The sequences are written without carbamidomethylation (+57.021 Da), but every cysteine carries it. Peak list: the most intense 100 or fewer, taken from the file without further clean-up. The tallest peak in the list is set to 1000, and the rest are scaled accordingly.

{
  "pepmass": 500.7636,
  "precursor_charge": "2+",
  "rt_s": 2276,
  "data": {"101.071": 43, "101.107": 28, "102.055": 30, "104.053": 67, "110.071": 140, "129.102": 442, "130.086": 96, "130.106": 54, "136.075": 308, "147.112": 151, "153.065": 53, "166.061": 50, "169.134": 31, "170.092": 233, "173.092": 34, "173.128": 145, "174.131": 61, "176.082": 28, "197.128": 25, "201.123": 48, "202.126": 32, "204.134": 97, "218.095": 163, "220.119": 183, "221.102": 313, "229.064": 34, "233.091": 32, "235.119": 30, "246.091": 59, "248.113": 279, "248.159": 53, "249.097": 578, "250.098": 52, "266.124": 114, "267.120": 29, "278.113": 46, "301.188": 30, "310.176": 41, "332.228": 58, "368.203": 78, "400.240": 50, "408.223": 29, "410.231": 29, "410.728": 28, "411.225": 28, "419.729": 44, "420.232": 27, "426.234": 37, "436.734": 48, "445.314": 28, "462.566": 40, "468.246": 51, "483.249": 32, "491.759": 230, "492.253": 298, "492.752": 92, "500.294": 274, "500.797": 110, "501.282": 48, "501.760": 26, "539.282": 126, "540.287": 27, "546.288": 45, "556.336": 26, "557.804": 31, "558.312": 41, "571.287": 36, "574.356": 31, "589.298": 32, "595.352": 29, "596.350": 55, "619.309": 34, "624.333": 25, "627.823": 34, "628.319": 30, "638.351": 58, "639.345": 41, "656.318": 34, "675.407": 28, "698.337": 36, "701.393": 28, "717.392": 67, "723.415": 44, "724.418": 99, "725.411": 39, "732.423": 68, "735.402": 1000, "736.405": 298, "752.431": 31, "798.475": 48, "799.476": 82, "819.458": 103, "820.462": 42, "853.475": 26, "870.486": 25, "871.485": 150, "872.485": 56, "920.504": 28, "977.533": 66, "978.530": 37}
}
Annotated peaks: 147.112 [y1 +K]; 310.176 [y2 +Y]; 411.225 [y3 +T]; 468.246 [y4 +G]; 539.282 [y5 +A]; 638.351 [y6 +V]; 735.402 [y7 +P]; 368.203 [y7^2]; 436.734 [y8^2 +H]; 266.124 [b2 +QH]; 129.102 [y1-18]; 130.086 [y1-17]; 717.392 [y7-18]; 248.113 [b2-18]; 249.097 [b2-17]; 101.071 [a1]; 491.759 [prec-18^2]; 492.253 [prec-17^2]; 169.134 [internal PV-28]; 197.128 [internal PV]; 235.119 [internal HP]; 426.234 [internal PVAGT]; 589.298 [internal PVAGTY]; 101.107 [Imm-K]; 110.071 [Imm-H]; 136.075 [Imm-Y]; 130.106 [y1-18+i]; 250.098 [b2-17+i]; 492.752 [prec-17^2+i]; 540.287 [y5+i]; 736.405 [y7+i]
Peptide matches: {"QHPVAGTYK": "confident"}
Error: -1.1 ppm
Intensity explained: 54%
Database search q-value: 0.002
Specificity: one end was not made by the enzyme

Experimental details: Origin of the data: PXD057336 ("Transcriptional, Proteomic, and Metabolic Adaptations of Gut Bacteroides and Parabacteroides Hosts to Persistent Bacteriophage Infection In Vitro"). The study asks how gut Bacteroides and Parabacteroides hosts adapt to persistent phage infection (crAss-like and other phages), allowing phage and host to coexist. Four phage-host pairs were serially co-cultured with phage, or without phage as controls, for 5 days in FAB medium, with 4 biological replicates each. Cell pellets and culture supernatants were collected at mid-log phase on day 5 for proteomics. The digest was prepared with trypsin. MS/MS on Orbitrap Exploris 480, fragmentation by HCD.